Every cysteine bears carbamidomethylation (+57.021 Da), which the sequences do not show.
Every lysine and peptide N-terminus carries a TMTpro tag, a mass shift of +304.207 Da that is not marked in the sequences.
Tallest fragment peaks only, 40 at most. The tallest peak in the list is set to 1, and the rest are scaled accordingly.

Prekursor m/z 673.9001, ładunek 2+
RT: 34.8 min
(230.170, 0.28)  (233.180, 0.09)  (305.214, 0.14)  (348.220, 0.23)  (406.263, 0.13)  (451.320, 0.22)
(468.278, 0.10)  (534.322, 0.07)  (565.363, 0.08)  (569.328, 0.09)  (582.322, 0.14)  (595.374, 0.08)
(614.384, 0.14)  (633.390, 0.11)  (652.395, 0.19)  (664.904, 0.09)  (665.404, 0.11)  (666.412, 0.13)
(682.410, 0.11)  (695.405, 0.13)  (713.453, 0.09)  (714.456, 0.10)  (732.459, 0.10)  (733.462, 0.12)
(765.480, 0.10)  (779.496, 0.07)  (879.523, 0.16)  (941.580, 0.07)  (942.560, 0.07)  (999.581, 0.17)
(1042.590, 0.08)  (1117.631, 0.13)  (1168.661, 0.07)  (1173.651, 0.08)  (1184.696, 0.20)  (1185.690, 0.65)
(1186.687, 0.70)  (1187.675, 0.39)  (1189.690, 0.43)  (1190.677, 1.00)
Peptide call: YNLGGSK
Conf.: 0.98
PTMs: only the fixed ones; Elemental formula: C48[13C]14H101N11[15N]4O17; Theoretical neutral mass: 1345.7851 Da; Precursor error: +0.4 ppm; Intensity explained: 17%; Backbone bonds with an ion: 5 of 6; Source protein: Keratin, type II cytoskeletal 5 (KRT5, P13647); Residues: 66-72; Organism: Homo sapiens; Specificity: one end was not made by the enzyme
Ion assignments: y(1) 451.320 | y(4) 652.395 | y(6) 879.523 | tag ion 305.214 | b(2) 582.322 | b(3) 695.405 | b(1) 468.278 | y(5) 765.480 | y(3) 595.374

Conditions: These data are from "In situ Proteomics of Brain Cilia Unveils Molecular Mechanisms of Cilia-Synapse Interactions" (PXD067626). The sample under study is from Mus musculus. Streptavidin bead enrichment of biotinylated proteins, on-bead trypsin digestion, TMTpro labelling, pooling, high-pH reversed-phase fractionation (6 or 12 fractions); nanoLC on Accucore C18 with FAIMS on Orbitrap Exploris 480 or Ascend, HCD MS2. Experimental condition: extract: streptavidin-enriched biotinylated proteins; fraction: fraction 8. The peptides result from digestion with trypsin. Fragmentation mode: HCD.